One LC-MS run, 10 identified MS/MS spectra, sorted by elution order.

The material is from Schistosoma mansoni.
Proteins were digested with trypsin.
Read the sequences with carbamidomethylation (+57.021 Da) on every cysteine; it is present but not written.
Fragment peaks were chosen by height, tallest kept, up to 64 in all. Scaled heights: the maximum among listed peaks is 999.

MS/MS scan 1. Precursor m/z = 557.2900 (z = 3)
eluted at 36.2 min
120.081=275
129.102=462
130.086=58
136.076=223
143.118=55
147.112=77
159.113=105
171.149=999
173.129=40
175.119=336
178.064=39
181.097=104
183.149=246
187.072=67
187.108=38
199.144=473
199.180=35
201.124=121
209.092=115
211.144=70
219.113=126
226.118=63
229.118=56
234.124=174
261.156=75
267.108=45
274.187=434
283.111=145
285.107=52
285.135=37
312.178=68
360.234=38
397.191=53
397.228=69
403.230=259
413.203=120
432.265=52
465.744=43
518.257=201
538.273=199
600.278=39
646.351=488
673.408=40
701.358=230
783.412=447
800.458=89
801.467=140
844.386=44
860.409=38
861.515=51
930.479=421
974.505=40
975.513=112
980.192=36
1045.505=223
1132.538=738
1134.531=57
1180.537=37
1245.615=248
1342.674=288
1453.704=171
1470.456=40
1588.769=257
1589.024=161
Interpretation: VVEPLSDFHKDEVR - 99%
Theoretical neutral mass: 1668.8471 Da; Explained intensity: 63%; Cleavages seen: 12 of 13; Taxon: Schistosoma mansoni; Observed mass: 1668.848 Da
Fragment assignments: 175.12 is y1; 274.19 is y2; 403.23 is y3; 518.26 is y4; 646.35 is y5; 783.41 is y6; 930.48 is y7; 465.74 is y7++; 1045.51 is y8; 1132.54 is y9; 1245.62 is y10; 1342.67 is y11; 199.14 is b2; 1453.70 is y12-H2O; 171.15 is a2; 173.13 is internal-LS-CO; 183.15 is internal-PL-CO; 201.12 is internal-LS; 211.14 is internal-PL; 229.12 is internal-VE; 285.14 is internal-FH; 413.20 is internal-PLSD; 120.08 is F immonium

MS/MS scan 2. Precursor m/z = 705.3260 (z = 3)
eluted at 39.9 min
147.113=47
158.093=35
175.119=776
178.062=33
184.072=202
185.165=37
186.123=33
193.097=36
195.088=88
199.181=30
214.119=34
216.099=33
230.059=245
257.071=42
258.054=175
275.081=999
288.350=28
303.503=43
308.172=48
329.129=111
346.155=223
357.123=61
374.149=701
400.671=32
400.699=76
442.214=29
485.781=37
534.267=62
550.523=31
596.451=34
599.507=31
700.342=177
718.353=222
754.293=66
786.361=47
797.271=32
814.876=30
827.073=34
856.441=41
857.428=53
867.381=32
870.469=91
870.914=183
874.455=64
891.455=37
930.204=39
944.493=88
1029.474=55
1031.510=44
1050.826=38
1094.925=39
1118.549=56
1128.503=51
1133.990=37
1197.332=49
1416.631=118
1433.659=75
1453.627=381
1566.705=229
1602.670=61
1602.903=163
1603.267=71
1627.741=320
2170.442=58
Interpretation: CNVLGHMQQGDRPSPFDR - 90%
Theoretical neutral mass: 2112.9582 Da; Explained intensity: 61%; Cleavages seen: 8 of 17; Observed mass: 2112.956 Da
Fragment assignments: 175.12 is y1; 534.27 is y4; 718.35 is y6; 874.46 is y7; 1433.66 is y12; 1627.74 is y14; 870.91 is y15++; 275.08 is b2; 374.15 is b3; 158.09 is y1-NH3; 700.34 is y6-H2O; 856.44 is y7-H2O; 857.43 is y7-NH3; 1029.47 is y9-NH3; 1416.63 is y12-NH3; 257.07 is b2-H2O; 258.05 is b2-NH3; 357.12 is b3-NH3; 346.16 is a3; 186.12 is internal-NV-CO; 195.09 is internal-GH; 214.12 is internal-NV; 308.17 is internal-LGH

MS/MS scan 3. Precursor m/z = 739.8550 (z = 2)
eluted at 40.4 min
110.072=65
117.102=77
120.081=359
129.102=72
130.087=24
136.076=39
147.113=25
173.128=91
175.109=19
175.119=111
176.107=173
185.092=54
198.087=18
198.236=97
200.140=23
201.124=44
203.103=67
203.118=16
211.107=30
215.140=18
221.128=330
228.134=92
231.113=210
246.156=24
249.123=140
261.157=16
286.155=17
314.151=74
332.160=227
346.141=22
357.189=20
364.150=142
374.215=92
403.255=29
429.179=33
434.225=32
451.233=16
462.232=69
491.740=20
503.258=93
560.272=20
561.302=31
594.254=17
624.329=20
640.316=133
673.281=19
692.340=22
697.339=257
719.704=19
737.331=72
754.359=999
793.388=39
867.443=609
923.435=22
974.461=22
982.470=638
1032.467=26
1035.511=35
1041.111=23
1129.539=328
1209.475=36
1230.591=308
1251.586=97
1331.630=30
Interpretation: FTTFDLGGHEQAR - 99%
Theoretical neutral mass: 1477.6950 Da; Explained intensity: 79%; Cleavages seen: 12 of 12; Taxon: Schistosoma mansoni; Observed mass: 1477.695 Da
Fragment assignments: 175.12 is y1; 246.16 is y2; 374.22 is y3; 503.26 is y4; 640.32 is y5; 697.34 is y6; 754.36 is y7; 867.44 is y8; 434.23 is y8++; 982.47 is y9; 491.74 is y9++; 1129.54 is y10; 1230.59 is y11; 1331.63 is y12; 249.12 is b2; 357.19 is y3-NH3; 737.33 is y7-NH3; 231.11 is b2-H2O; 332.16 is b3-H2O; 594.25 is b5-H2O; 221.13 is a2; 175.11 is internal-TT-CO; 185.09 is internal-TT-H2O; 203.10 is internal-TT; 228.13 is internal-LGG; 346.14 is internal-TFD-H2O; 364.15 is internal-TFD; 110.07 is H immonium; 120.08 is F immonium

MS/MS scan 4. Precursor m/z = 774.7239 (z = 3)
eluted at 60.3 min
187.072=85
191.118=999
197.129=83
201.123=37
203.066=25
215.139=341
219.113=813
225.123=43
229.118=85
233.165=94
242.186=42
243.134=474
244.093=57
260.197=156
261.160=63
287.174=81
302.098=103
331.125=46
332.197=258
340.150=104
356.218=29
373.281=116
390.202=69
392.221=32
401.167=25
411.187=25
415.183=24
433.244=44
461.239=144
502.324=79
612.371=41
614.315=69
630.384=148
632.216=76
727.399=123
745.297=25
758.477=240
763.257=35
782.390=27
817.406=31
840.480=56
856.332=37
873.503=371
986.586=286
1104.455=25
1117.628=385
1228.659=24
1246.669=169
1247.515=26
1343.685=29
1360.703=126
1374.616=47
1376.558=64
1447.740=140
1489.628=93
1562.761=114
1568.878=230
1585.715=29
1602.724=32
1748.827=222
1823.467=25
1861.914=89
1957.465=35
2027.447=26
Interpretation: AFLEIDADSNEMIDKQELIK - 99%
Theoretical neutral mass: 2321.1461 Da; Explained intensity: 82%; Cleavages seen: 17 of 19; Taxon: Schistosoma mansoni; Observed mass: 2321.150 Da
Fragment assignments: 260.20 is y2; 373.28 is y3; 502.32 is y4; 630.38 is y5; 758.48 is y6; 873.50 is y7; 986.59 is y8; 1117.63 is y9; 1246.67 is y10; 1360.70 is y11; 1447.74 is y12; 1562.76 is y13; 817.41 is y14++; 1748.83 is y15; 1861.91 is y16; 219.11 is b2; 332.20 is b3; 461.24 is b4; 242.19 is y2-H2O; 612.37 is y5-H2O; 1228.66 is y10-H2O; 1343.69 is y11-NH3; 191.12 is a2; 433.24 is a4; 187.07 is internal-DA; 201.12 is internal-ID-CO; 203.07 is internal-DS; 215.14 is internal-LE-CO; 225.12 is internal-LE-H2O; 229.12 is internal-ID; 233.17 is internal-FL-CO; 243.13 is internal-LE; 244.09 is internal-NE; 261.16 is internal-FL; 302.10 is internal-DAD; 331.13 is internal-SNE; 356.22 is internal-LEI; 390.20 is internal-FLE; 415.18 is internal-IDAD

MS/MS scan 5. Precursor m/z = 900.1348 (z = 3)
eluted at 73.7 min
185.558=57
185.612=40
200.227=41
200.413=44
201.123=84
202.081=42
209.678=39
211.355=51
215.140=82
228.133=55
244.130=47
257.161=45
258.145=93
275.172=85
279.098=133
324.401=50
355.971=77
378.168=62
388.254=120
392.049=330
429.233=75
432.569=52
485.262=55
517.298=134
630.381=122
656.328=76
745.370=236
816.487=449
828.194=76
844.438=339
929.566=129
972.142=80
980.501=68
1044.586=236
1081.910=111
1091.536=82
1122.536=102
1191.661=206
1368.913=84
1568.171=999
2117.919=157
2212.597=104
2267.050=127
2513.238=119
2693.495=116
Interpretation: TDDKTIAVYDLGGGTFDISVLEIQK - 90%
Theoretical neutral mass: 2697.3749 Da; Explained intensity: 51%; Cleavages seen: 11 of 24; Taxon: Schistosoma mansoni; Observed mass: 2697.383 Da
Fragment assignments: 275.17 is y2; 388.25 is y3; 517.30 is y4; 630.38 is y5; 816.49 is y7; 929.57 is y8; 1044.59 is y9; 1191.66 is y10; 745.37 is b7; 844.44 is b8; 1122.54 is b10; 1091.54 is b21++; 257.16 is y2-H2O; 258.15 is y2-NH3; 656.33 is b6-H2O; 201.12 is internal-IS; 215.14 is internal-TI; 228.13 is internal-LGG; 244.13 is internal-DK; 279.10 is internal-YD; 378.17 is internal-VYD; 429.23 is internal-SVLE

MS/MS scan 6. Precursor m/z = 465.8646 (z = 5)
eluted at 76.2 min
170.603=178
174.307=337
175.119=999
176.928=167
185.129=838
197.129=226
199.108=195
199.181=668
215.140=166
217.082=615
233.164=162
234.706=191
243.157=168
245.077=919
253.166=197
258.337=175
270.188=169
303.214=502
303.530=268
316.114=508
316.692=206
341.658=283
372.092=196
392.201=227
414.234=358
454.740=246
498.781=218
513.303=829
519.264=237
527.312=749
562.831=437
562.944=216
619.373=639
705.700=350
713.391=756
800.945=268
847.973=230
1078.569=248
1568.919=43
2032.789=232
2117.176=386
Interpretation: GLKDVFDEAILAALRPPTDRK - 90%
Theoretical neutral mass: 2324.2852 Da; Explained intensity: 33%; Cleavages seen: 7 of 20; Observed mass: 2324.287 Da
Fragment assignments: 303.21 is y2; 713.39 is y6; 527.31 is y9++; 562.83 is y10++; 619.37 is y11++; 414.23 is b4; 513.30 is b5; 199.11 is b4-NH3++; 316.11 is internal-DEA

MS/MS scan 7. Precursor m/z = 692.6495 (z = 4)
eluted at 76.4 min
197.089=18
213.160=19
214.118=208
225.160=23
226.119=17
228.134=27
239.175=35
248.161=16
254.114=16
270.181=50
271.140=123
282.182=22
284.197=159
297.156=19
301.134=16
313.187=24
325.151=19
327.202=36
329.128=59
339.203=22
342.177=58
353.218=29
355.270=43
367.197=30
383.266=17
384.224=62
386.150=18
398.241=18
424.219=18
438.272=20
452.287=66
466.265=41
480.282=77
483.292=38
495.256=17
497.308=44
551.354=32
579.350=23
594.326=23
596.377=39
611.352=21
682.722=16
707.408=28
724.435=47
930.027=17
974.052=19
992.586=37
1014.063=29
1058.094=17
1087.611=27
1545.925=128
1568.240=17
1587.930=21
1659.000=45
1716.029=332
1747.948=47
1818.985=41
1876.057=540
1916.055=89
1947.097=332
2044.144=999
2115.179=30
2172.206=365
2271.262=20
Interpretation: IGIVNVGAPACGINAVIRGFTRLGITK - 99%
Theoretical neutral mass: 2766.5691 Da; Explained intensity: 84%; Cleavages seen: 13 of 26; Observed mass: 2766.569 Da
Fragment assignments: 248.16 is y2; 992.59 is y9; 1545.93 is y14; 1659.00 is y15; 1716.03 is y16; 1876.06 is y17; 1947.10 is y18; 974.05 is y18++; 2044.14 is y19; 2115.18 is y20; 1058.09 is y20++; 2172.21 is y21; 2271.26 is y22; 284.20 is b3; 383.27 is b4; 497.31 is b5; 596.38 is b6; 724.44 is b8; 930.03 is y17-NH3++; 1014.06 is y19-NH3++; 480.28 is b5-NH3; 579.35 is b6-NH3; 707.41 is b8-NH3; 355.27 is a4; 213.16 is internal-IV; 214.12 is internal-VN; 226.12 is internal-GAP; 228.13 is internal-IN; 270.18 is internal-GIV; 271.14 is internal-NVG; 297.16 is internal-GAPA; 313.19 is internal-VNV; 327.20 is internal-IVN; 329.13 is internal-PAC; 342.18 is internal-NVGA; 384.22 is internal-GIVN; 386.15 is internal-PACG; 398.24 is internal-INAV

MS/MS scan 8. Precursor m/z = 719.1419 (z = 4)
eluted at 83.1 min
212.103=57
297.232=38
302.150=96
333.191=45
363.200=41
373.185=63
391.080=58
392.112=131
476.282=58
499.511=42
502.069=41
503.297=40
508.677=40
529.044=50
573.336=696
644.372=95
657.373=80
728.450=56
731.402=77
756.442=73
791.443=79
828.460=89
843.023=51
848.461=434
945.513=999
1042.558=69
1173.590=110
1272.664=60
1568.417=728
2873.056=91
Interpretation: KLAVNMVPFPRLHFFMPGFAPLTSR - 90%
Theoretical neutral mass: 2872.5397 Da; Explained intensity: 62%; Cleavages seen: 9 of 24; Observed mass: 2872.538 Da
Fragment assignments: 363.20 is y3; 476.28 is y4; 573.34 is y5; 644.37 is y6; 791.44 is y7; 848.46 is y8; 945.51 is y9; 657.37 is b6; 756.44 is b7; 1272.66 is y22-NH3++; 728.45 is a7; 302.15 is internal-PGF; 373.19 is internal-PGFA

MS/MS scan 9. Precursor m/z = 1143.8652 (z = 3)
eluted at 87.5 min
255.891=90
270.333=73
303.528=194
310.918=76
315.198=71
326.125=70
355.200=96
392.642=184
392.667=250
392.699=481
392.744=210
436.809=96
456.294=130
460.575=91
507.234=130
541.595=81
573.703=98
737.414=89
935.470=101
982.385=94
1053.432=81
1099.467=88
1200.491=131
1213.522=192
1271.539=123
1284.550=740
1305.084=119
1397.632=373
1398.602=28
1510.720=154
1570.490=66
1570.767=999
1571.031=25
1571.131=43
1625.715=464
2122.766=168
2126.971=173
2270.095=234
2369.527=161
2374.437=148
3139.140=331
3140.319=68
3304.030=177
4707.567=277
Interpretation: [Gln->pyro-Glu]-QTFTGHESDINAIIFFPSGLAFATGSDDATCR - 90%
Theoretical neutral mass: 3428.5619 Da; Explained intensity: 36%; Cleavages seen: 12 of 31; Taxon: Schistosoma mansoni; Observed mass: 3428.574 Da
Fragment assignments: 507.23 is y4; 982.39 is y9; 1053.43 is y10; 1200.49 is y11; 1271.54 is y12; 1625.72 is y16; 392.67 is b7++; 1099.47 is b10; 1213.52 is b11; 1284.55 is b12; 1397.63 is b13; 1510.72 is b14; 355.20 is internal-PSGL

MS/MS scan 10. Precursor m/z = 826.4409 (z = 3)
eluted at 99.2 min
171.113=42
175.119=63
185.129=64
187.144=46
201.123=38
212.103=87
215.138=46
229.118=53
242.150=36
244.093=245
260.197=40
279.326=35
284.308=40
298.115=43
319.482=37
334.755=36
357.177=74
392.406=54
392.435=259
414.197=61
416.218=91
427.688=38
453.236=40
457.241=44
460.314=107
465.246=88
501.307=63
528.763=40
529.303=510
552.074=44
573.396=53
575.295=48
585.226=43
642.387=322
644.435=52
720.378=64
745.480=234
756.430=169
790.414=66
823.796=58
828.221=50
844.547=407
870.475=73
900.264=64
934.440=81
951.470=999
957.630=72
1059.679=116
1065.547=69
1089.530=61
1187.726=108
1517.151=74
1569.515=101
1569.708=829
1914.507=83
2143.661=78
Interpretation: AVQDAAGGDYASAIETLVTAISLIK - 90%
Theoretical neutral mass: 2476.3061 Da; Explained intensity: 23%; Cleavages seen: 11 of 24; Taxon: Schistosoma mansoni; Observed mass: 2476.301 Da
Fragment assignments: 260.20 is y2; 187.14 is y3++; 460.31 is y4; 573.40 is y5; 644.44 is y6; 745.48 is y7; 844.55 is y8; 957.63 is y9; 1187.73 is y11; 171.11 is b2; 414.20 is b4; 642.39 is y12-NH3++